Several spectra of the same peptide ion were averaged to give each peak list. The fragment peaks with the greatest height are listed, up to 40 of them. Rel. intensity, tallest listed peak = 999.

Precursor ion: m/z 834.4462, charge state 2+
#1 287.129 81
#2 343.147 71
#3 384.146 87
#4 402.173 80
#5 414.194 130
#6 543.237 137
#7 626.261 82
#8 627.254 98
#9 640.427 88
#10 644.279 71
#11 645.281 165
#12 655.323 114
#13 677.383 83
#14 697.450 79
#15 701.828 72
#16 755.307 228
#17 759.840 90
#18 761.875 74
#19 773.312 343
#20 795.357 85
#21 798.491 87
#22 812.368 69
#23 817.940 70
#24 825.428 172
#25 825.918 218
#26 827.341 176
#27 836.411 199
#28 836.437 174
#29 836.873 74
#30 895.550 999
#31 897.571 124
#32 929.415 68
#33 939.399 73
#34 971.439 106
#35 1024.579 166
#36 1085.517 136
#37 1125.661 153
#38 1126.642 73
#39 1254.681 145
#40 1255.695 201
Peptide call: AGGEVETEPTGPLAVLK, probability 99%
Modifications: none
Cleavages seen: 8 of 16
Order not fixed by the main ion series: A1-E4, P12-K17
Assignments:
#1 287.129 81 = ?
#2 343.147 71 = ?
#3 384.146 87 = ?
#4 402.173 80 = ?
#5 414.194 130 = b5
#6 543.237 137 = b6
#7 626.261 82 = b7-H2O
#8 627.254 98 = ?
#9 640.427 88 = y6
#10 644.279 71 = b7
#11 645.281 165 = ?
#12 655.323 114 = ?
#13 677.383 83 = y13^2
#14 697.450 79 = y7
#15 701.828 72 = ?
#16 755.307 228 = b8-H2O
#17 759.840 90 = ?
#18 761.875 74 = y15-NH3^2
#19 773.312 343 = b8
#20 795.357 85 = ?
#21 798.491 87 = y8
#22 812.368 69 = ?
#23 817.940 70 = ?
#24 825.428 172 = parent-H2O^2
#25 825.918 218 = parent-NH3^2
#26 827.341 176 = ?
#27 836.411 199 = ?
#28 836.437 174 = ?
#29 836.873 74 = ?
#30 895.550 999 = y9
#31 897.571 124 = ?
#32 929.415 68 = ?
#33 939.399 73 = ?
#34 971.439 106 = b10
#35 1024.579 166 = y10
#36 1085.517 136 = ?
#37 1125.661 153 = y11
#38 1126.642 73 = ?
#39 1254.681 145 = y12
#40 1255.695 201 = y12 isotope

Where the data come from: Organism(s): Zea mays. MS2 fragmentation method: CID.